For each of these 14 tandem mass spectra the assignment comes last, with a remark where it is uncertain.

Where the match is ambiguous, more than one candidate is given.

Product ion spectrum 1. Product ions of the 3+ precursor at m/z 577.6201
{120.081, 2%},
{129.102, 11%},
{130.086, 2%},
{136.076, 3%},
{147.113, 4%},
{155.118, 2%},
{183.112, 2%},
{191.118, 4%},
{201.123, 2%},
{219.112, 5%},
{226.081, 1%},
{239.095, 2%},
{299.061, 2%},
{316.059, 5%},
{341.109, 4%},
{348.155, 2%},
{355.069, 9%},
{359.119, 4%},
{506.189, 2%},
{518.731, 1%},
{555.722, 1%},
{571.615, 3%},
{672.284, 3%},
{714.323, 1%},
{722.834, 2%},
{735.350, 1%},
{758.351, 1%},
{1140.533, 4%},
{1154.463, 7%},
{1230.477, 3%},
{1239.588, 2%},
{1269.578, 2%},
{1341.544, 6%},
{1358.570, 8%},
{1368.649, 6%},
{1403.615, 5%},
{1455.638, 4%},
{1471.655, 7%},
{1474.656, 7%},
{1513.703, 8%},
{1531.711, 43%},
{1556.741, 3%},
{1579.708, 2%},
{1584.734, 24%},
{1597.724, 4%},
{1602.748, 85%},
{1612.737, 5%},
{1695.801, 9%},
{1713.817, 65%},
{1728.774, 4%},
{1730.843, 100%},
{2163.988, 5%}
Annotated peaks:
y1 +K: 147.113
y10: 1140.533
y11 +E: 1269.578
y12 +V: 1368.649
y13 +Y: 1531.711
y14 +A: 1602.748
b12: 1358.570
b13 +L: 1471.655
b14 +I: 1584.734
y1-18: 129.102
y1-17: 130.086
y13-18: 1513.703
b2-17: 183.112
b12-17: 1341.544
a14: 1556.741
p-18^3: 571.615
p: 1730.843
Y immonium: 136.076
Putative peptide: KAYVEANQMLGDLIK with a calcium ion in place of two protons (+37.947 Da); the site is not settled
Certainty: highly likely
Protein: Pyruvate carboxylase, mitochondrial (PC, P11498)

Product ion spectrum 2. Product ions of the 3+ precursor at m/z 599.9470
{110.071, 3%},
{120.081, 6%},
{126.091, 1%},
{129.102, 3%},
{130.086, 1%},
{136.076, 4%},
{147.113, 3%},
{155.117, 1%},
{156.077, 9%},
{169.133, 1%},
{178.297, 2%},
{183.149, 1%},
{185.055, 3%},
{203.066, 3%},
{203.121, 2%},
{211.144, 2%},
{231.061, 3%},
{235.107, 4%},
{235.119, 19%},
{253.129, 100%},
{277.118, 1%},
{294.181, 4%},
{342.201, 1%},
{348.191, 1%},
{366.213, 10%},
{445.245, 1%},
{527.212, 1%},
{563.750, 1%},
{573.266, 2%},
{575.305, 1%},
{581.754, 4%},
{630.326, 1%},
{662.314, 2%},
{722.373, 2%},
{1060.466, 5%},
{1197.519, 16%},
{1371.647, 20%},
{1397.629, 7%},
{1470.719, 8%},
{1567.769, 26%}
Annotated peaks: nothing assigned
Putative peptide: not identified

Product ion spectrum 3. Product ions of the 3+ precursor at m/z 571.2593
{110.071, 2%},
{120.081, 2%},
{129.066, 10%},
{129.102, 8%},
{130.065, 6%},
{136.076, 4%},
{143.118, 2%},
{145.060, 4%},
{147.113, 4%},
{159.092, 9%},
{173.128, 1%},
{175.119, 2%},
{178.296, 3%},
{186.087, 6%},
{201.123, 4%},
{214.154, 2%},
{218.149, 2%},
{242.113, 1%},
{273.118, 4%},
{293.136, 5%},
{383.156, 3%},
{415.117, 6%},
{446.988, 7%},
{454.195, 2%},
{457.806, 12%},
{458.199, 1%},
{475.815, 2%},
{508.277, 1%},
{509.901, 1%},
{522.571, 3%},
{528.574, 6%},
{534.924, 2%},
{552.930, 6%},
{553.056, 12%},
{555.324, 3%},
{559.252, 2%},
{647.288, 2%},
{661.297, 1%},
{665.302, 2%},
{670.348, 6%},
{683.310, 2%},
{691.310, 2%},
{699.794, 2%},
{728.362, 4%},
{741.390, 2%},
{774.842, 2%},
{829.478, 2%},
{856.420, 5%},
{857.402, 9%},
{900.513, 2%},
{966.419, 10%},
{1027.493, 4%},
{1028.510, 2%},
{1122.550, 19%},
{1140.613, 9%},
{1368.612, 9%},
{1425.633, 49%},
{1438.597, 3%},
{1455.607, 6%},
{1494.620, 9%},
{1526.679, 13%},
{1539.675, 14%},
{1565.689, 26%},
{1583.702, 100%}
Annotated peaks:
y1 +K: 147.113
y2 +A: 218.149
y6: 661.297
y13: 1368.612
y14 +G: 1425.633
y15 +T: 1526.679
y16 +G: 1583.702
y16^3: 528.574
b2 +GA: 129.066
b3 +G: 186.087
b16: 1494.620
y1-18: 129.102
y2-17: 201.123
y12-18^2: 647.288
int. GTGG: 273.118
Putative peptide: GAGTGGLGLTVEGPC[+57.0215]EAK + a calcium ion in place of two protons (+37.947 Da) (site open)
Certainty: less likely

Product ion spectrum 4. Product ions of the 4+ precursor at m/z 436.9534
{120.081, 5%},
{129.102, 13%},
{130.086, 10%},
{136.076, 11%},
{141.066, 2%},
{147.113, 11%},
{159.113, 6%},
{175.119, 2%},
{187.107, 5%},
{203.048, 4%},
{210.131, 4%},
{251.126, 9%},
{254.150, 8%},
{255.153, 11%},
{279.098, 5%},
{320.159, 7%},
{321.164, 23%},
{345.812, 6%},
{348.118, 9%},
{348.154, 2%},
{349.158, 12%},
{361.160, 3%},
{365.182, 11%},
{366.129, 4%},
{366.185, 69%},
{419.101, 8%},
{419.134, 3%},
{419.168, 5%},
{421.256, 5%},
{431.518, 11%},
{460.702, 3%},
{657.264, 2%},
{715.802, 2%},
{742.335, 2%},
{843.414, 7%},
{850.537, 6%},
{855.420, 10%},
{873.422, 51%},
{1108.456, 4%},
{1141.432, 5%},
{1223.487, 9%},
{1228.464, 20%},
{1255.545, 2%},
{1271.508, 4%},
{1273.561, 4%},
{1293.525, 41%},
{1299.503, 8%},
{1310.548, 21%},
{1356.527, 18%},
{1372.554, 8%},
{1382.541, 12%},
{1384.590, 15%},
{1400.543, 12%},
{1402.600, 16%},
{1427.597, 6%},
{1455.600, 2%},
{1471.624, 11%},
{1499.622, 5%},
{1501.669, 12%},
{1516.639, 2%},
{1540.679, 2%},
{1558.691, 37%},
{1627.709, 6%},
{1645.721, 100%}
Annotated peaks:
y1 +K: 147.113
y11: 1273.561
y12 +E: 1402.600
y13 +V: 1501.669
y14 +G: 1558.691
y15 +S: 1645.721
b2 +VS: 187.107
b14: 1499.622
y1-18: 129.102
y1-17: 130.086
y11-18: 1255.545
y12-18: 1384.590
y13-18^2: 742.335
y14-18: 1540.679
y15-18: 1627.709
a2: 159.113
a14: 1471.624
Putative peptide: VSGVEC[+57.0215]MIIANDATVK plus a calcium ion in place of two protons (+37.947 Da), site not determined
Certainty: about even

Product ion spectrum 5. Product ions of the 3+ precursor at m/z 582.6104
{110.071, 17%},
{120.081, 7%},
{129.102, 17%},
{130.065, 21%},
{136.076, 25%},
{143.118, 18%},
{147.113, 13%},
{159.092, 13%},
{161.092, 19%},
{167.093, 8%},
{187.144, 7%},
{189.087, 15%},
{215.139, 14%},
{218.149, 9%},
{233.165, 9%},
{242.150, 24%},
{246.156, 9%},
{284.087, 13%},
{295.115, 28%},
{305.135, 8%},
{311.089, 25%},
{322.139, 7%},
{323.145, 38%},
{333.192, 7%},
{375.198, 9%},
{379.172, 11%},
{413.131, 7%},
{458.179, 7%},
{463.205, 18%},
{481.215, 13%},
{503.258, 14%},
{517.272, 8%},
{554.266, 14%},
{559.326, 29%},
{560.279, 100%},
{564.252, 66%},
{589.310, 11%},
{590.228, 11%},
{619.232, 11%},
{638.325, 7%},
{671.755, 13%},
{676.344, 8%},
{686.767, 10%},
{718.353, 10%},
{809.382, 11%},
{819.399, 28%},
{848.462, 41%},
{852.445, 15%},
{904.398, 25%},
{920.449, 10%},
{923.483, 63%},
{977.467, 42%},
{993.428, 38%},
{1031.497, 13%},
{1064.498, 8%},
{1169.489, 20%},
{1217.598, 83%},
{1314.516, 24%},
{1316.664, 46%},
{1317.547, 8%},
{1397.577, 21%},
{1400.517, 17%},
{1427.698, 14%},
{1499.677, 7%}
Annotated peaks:
y1 +K: 147.113
y2 +A: 218.149
y5 +PMI: 559.326
y8 +H[+57.0215]YD: 1031.497
y10 +SV: 1217.598
y11 +V: 1316.664
y14^2 +GDE: 809.382
y1-18: 129.102
y7-18: 819.399
y12-18: 1427.698
b3-17: 284.087
b4-17: 413.131
b10-18: 1169.489
b12-18: 1397.577
H immonium: 110.071
Y immonium: 136.076
Putative peptide: QGDEVSVH[+57.0215]YDPMIAK
Certainty: more likely than not
Next best: QGDEVSVHYD[+57.0215]PMIAK (less likely)
The peaks do not settle the modification site.

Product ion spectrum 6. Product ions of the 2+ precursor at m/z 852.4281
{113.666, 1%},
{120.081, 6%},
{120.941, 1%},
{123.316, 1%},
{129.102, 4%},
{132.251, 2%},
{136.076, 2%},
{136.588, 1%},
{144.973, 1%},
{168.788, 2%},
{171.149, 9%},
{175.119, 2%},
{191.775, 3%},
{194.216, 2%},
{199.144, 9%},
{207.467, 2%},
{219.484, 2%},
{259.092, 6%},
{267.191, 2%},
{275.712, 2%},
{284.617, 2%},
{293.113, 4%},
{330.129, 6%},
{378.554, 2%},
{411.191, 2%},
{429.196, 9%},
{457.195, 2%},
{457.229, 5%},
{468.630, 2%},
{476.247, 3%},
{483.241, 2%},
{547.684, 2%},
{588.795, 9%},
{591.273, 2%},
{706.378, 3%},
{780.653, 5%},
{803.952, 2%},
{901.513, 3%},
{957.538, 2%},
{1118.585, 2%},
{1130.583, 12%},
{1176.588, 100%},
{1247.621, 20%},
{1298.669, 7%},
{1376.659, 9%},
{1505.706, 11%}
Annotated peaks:
y1 +R: 175.119
y4 +AET: 476.247
y5 +D: 591.273
y10: 1176.588
y10^2: 588.795
y11 +A: 1247.621
y12 +E: 1376.659
y13 +E: 1505.706
b2 +VV: 199.144
b4 +EE: 457.229
a2: 171.149
int. EE: 259.092
int. EEA: 330.129
int. VEEA: 429.196
F immonium: 120.081
Putative peptide: VVEEAPS[+27.9949]IFLDAETR
Certainty: highly likely
Intensity explained: 71%
Cleavages seen: 7 of 14
Protein: Propionyl-CoA carboxylase alpha chain, mitochondrial (PCCA, P05165)

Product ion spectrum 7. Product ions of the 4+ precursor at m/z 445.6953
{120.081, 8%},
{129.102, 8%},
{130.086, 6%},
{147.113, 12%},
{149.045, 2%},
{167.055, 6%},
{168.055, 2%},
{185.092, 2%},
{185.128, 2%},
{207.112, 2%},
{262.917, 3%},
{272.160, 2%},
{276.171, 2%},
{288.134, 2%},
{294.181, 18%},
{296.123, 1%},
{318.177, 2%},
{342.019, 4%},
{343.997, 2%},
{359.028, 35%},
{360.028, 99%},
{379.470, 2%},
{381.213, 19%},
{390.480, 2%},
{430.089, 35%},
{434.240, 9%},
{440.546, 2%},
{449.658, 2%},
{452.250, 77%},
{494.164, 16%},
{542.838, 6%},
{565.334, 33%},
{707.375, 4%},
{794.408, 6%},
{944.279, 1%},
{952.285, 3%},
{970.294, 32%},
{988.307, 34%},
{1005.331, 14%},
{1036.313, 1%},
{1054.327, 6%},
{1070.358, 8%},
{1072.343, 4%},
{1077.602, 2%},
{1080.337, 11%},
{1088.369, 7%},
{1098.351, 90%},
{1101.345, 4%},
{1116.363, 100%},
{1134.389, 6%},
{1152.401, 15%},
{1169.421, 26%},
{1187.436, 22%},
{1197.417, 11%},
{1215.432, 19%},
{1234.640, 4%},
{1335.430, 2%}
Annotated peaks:
y1 +K: 147.113
y2 +F: 294.181
y3 +S: 381.213
y4 +A: 452.250
y5 +I: 565.334
b9: 988.307
b10 +Q: 1116.363
b11 +V: 1215.432
y1-18: 129.102
y1-17: 130.086
y2-18: 276.171
y4-18: 434.240
b9-18: 970.294
b10-18: 1098.351
b11-18: 1197.417
a10: 1088.369
a11: 1187.436
int. IA: 185.128
int. IAS: 272.160
F immonium: 120.081
Putative peptide: ETTDTDTADQVIASFK and a calcium ion in place of two protons (+37.947 Da), position not fixed by the fragments
Certainty: about even

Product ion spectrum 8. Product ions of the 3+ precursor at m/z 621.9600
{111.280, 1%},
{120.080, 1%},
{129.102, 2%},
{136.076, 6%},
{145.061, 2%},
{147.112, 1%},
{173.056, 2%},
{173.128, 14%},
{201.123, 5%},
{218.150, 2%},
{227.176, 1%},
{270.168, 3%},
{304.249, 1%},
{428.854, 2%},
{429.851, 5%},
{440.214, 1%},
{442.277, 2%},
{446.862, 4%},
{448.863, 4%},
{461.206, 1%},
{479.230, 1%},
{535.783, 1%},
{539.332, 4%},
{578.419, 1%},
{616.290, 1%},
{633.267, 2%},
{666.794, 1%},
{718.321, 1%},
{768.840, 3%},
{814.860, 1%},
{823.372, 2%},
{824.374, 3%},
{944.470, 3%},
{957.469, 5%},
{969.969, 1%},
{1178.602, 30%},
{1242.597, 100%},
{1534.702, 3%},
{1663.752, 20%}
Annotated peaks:
y1 +K: 147.112
y2 +A: 218.150
y9: 944.470
y12^2 +PAD[+37.9469]: 633.267
y14^2 +AV: 718.321
y15 +V: 1534.702
y16 +E: 1663.752
b2 +TV: 201.123
y1-18: 129.102
y16-18^2: 823.372
a2: 173.128
p-17^3: 616.290
Putative peptide: TVEVAVPADPANLDSEAK with a calcium ion in place of two protons (+37.947 Da) (unlocalised)
Certainty: about even

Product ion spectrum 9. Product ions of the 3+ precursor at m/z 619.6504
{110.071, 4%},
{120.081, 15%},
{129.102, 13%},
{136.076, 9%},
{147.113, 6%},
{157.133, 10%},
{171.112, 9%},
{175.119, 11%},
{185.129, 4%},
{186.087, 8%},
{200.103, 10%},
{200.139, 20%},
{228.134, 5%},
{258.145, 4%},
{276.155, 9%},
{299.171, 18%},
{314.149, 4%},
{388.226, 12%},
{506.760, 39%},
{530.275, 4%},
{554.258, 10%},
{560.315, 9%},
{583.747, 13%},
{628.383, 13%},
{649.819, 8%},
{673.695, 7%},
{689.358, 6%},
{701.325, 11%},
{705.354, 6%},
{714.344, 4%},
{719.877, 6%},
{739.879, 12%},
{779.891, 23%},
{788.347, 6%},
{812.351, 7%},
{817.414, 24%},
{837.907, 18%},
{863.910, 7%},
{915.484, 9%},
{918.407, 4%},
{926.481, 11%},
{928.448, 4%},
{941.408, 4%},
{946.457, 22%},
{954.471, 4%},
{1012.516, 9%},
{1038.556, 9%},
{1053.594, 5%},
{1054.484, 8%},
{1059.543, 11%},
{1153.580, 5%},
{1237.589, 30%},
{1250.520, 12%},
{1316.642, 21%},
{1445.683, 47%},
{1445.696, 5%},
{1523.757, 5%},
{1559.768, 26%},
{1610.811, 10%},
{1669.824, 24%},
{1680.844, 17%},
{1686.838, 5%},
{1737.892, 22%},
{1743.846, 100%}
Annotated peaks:
y1 +R: 175.119
y4 +AK[+57.0215]E: 560.315
y5 +E: 689.358
y6 +Q: 817.414
y7 +E: 946.457
y8 +L: 1059.543
y8^2: 530.275
y10 +EQ: 1316.642
y11 +E: 1445.683
y12^2 +L: 779.891
y13 +Q: 1686.838
y14 +G: 1743.846
b2 +IG: 171.112
b3 +Q: 299.171
y7-18: 928.448
y10-18^2: 649.819
y11-18^2: 714.344
y14-17^2: 863.910
int. GQ: 186.087
Putative peptide: IGQLEEQLEQEAK[+57.0215]ER
Certainty: about even
Next best: IGQLEEQLEQEAKE[+57.0215]R (less likely)
The peaks do not settle the modification site.

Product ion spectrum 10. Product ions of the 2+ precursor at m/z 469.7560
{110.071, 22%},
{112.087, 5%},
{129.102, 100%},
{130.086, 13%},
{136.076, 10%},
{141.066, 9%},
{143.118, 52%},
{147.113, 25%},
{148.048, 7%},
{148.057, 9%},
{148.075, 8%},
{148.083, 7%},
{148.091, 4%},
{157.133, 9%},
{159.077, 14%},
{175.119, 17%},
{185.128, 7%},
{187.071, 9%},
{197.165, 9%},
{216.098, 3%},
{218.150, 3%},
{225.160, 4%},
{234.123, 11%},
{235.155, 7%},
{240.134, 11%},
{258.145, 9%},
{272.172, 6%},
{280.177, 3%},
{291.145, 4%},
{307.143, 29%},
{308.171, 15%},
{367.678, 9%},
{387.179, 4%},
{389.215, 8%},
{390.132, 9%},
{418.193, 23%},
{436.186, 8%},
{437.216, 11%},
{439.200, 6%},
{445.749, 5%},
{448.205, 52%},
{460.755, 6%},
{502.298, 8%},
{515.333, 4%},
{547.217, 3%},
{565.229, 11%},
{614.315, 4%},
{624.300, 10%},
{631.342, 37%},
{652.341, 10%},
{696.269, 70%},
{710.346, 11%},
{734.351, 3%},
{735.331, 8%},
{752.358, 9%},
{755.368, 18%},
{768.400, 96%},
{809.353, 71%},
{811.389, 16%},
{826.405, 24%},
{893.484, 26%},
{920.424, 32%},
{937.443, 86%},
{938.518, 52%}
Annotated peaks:
y1 +K: 147.113
y3 +NQ: 389.215
y4 +L: 502.298
y5 +E: 631.342
y6 +H: 768.400
b2 +[+57.0215]-LH: 308.171
b3 +E: 437.216
y1-18: 129.102
y1-17: 130.086
y2-17: 258.145
y5-17: 614.315
a1: 143.118
a2: 280.177
p-18^2: 460.755
H immonium: 110.071
Putative peptide: [+57.0215]-LHELNQK
Certainty: more likely than not
Next best: LH[+57.0215]ELNQK (less likely)
The peaks do not settle the modification site.
Protein: Spectrin alpha chain, non-erythrocytic 1 (SPTAN1, Q13813)

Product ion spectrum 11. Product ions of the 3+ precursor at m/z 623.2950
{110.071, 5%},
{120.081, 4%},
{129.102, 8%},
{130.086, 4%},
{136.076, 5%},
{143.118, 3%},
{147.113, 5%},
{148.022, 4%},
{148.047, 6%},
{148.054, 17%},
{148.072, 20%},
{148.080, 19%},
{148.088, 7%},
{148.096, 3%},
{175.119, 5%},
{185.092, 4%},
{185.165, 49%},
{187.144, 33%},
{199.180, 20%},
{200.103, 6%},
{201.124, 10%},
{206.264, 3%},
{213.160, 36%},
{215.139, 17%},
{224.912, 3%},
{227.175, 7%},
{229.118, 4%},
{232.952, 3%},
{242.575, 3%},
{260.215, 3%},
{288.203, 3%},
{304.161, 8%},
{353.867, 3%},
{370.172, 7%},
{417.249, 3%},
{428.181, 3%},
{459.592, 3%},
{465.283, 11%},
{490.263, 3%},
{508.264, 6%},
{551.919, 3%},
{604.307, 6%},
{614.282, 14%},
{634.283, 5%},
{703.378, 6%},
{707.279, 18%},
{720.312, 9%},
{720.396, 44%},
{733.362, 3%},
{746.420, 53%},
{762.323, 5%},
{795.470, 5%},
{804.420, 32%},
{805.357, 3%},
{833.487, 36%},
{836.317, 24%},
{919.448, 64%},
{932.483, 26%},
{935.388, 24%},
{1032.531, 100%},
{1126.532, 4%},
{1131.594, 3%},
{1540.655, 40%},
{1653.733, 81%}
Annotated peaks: nothing assigned
Putative peptide: unidentified

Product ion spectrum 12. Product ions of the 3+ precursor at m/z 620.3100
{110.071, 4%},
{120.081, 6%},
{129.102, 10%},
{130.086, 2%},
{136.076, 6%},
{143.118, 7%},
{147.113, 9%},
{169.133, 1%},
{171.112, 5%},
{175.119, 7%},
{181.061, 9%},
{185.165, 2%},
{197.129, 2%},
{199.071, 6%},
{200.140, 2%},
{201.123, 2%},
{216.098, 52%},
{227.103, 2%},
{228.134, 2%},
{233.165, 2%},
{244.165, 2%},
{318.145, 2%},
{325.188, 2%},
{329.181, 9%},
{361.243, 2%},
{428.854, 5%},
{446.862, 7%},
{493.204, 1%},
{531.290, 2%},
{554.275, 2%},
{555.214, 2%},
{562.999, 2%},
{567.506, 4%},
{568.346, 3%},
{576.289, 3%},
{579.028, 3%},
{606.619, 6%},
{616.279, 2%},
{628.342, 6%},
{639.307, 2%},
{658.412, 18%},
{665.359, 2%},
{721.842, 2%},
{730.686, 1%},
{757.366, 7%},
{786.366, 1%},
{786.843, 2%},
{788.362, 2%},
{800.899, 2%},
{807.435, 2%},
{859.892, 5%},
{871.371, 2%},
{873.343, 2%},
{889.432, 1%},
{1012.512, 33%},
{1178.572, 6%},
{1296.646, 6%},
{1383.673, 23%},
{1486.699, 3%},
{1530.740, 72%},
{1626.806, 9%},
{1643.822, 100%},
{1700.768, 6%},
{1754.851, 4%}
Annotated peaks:
y1 +K: 147.113
y3 +TI: 361.243
y6 +PTV: 658.412
y12: 1296.646
y13 +S: 1383.673
y14 +F: 1530.740
y15 +I: 1643.822
b2 +SQ: 216.098
b3 +I: 329.181
y1-18: 129.102
y1-17: 130.086
y11-17: 1178.572
y14-17^2: 757.366
y15-17: 1626.806
y16-17: 1754.851
b2-17: 199.071
int. TV: 201.123
F immonium: 120.081
Putative peptide: SQIFSTASDNQPTVTIK and a sodium ion in place of a proton (+21.982 Da), position not fixed by the fragments
Certainty: about even

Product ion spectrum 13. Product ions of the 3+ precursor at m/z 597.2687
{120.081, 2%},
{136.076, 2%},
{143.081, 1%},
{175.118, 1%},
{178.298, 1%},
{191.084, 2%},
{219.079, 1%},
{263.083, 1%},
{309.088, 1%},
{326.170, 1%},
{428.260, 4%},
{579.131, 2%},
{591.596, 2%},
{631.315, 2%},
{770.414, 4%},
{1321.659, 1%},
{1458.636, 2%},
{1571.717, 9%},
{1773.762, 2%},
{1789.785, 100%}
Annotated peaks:
y1 +R: 175.118
y12: 1458.636
y13 +L: 1571.717
b2 +SM: 219.079
a2: 191.084
p-17^3: 591.596
p: 1789.785
Y immonium: 136.076
Putative peptide: SMLEVNYPMENGIVR + a calcium ion in place of two protons (+37.947 Da) (site open)
Certainty: less likely

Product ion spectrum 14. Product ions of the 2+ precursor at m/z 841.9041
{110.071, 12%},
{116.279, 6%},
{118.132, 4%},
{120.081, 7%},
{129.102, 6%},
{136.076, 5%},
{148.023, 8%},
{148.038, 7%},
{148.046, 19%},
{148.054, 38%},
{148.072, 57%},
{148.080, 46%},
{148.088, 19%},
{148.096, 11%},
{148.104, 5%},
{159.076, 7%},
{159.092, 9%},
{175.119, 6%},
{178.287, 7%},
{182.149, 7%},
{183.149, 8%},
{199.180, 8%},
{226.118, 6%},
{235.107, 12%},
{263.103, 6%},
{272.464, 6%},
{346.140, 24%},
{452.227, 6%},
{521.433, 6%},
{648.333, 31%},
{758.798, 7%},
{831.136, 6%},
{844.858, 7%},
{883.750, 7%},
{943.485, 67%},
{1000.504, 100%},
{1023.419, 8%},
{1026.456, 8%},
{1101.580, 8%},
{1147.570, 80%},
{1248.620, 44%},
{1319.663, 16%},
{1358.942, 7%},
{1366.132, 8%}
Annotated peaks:
y1 +R: 175.119
y8: 943.485
y9 +G: 1000.504
y10 +F: 1147.570
y11 +T: 1248.620
y12 +A: 1319.663
b2 +DF: 263.103
b3-18: 346.140
a2: 235.107
F immonium: 120.081
Putative peptide: DFTATFGPLDS[+27.9949]LNTR
Certainty: about even
Next best: DFTATFGPLDSLNT[+27.9949]R (less likely)
The peaks do not settle the modification site.
Protein: Pyruvate carboxylase, mitochondrial (PC, P11498)

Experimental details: Species of origin: Homo sapiens. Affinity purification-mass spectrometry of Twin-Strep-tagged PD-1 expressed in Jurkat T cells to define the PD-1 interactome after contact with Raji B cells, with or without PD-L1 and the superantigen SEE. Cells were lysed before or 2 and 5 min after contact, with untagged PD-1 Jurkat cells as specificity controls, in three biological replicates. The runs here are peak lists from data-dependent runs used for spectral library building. Jurkat-Raji cell pellets lysed in n-dodecyl-beta-maltoside buffer; PD-1-OST complexes purified on Strep-Tactin Sepharose and eluted with D-biotin; trypsin digestion; Orbitrap Fusion Lumos DDA with HCD for spectral library, quantification by SWATH-MS. Digested with trypsin. Analysis was carried out on Orbitrap Fusion Lumos. The peak lists were processed by MaxQuant, which moves fragments of known charge to their 1+ m/z.